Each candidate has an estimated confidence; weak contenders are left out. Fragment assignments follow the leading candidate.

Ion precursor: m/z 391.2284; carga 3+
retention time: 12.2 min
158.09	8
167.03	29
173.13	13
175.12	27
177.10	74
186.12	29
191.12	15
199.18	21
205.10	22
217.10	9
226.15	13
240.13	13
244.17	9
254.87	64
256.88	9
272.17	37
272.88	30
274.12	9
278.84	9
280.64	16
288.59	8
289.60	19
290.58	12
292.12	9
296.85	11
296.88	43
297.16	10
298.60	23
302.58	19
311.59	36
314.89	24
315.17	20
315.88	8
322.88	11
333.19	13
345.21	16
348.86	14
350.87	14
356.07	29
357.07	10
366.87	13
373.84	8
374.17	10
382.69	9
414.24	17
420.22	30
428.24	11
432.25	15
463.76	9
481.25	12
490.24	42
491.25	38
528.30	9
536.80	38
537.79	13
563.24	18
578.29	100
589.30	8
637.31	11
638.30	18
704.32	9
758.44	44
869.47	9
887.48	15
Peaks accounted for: 345.21 y3 +PTK; 432.25 y4 +S; 758.44 y7 +PTK; 887.48 y8 +E; 536.80 y10++ +GK; 414.24 b4; 869.47 y8-H2O
Top candidate: VGKEPTKSPTK (0.90)
Molecular formula: C51H90N14O17 | Theoretical neutral mass: 1170.6608 Da | Precursor error: +2.2 ppm | Backbone bonds with an ion: 5 of 10 | Protein match: Histone H2A (LOC104219969, A0A1U7W339) | Neutral mass: 1170.663 Da | Order taken from the database: G2-K3, P5-K7, P9-K11

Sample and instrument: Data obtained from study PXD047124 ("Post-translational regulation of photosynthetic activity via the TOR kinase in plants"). The sample was obtained from Nicotiana benthamiana. Sample details: material: leaf; treatment: AZD-8055 (TOR inhibitor); dose: 10 µM. The proteins underwent trypsin digestion. Instrument: Q Exactive, HCD.